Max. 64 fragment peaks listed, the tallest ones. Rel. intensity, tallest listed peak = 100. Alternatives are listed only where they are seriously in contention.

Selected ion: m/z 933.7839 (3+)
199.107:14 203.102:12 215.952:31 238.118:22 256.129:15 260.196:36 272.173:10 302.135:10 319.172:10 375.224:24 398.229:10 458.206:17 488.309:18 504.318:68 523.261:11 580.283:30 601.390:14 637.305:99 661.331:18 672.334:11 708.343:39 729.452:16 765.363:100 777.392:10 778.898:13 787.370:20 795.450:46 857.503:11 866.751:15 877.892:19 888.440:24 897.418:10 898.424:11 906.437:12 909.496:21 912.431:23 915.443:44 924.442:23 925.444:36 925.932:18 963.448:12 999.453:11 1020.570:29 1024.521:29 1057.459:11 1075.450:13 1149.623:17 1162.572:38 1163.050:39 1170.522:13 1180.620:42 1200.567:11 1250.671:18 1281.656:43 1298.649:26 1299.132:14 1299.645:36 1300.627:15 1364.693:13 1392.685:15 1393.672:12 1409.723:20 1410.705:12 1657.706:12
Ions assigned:
- 260.196: y2
- 504.318: y4
- 795.450: y7
- 398.229: y7++
- 909.496: y8
- 1024.521: y9
- 1180.620: y11
- 1281.656: y12
- 1409.723: y13
- 1299.132: y23++
- 203.102: b2
- 1392.685: y13-NH3
- 1163.050: y20-NH3++
- 238.118: int(PTG-H2O)
- 256.129: int(PTG)
- 458.206: int(PTGW(ox))
- 672.334: int(PTGW(ox)TL)
What it could be:
1) TTPTGW(ox)TLDQC(cam)IQTGVDNPGHPFIK [35%]
Observed mass: 2798.330 Da

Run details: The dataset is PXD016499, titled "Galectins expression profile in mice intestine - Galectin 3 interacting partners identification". Derived from Mus musculus. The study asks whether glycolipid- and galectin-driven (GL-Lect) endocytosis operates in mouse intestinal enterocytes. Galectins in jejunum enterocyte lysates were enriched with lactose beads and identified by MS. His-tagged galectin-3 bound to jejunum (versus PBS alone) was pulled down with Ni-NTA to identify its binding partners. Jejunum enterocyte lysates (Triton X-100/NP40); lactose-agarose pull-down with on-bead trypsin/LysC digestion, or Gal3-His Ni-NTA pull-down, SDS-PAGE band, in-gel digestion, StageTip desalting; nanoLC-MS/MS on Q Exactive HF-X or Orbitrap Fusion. Sample details: strain: C57BL/6; material: jejunum enterocytes. Cleaved with trypsin. Ions fragmented via HCD.